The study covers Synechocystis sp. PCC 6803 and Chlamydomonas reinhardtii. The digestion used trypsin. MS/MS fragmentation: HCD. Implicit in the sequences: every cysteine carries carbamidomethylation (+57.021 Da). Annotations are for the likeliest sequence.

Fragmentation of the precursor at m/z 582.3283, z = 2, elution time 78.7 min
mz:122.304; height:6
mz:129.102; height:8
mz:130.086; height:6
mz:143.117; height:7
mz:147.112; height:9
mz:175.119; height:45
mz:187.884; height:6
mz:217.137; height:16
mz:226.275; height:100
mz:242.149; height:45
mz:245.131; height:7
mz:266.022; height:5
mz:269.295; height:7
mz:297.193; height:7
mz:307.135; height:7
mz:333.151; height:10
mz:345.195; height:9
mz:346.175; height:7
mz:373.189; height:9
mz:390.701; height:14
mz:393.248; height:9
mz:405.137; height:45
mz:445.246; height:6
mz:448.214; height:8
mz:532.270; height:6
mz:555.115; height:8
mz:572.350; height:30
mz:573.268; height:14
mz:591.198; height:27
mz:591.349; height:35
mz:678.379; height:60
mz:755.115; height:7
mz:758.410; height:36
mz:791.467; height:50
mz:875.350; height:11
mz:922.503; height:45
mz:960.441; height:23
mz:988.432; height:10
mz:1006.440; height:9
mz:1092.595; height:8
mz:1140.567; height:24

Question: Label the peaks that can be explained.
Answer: 678.379 -> y6; 791.467 -> y7; 922.503 -> y8; 242.149 -> b3; 591.349 -> y5; 393.248 -> y3; 345.195 -> a4; 373.189 -> b4; 147.112 -> y1; 129.102 -> y1-H2O; 346.175 -> int. PTF; 130.086 -> y1-NH3; 445.246 -> int. IMLS

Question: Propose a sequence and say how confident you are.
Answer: AGIMLSPTFVK (confidence 0.99)

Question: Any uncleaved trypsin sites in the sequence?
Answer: No missed cleavages.

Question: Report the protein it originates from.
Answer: Glyceraldehyde-3-phosphate dehydrogenase, cytosolic (GAPC, P49644, Chlamydomonas reinhardtii), residues 301 to 311; the same sequence is also encoded elsewhere (other genes: 1).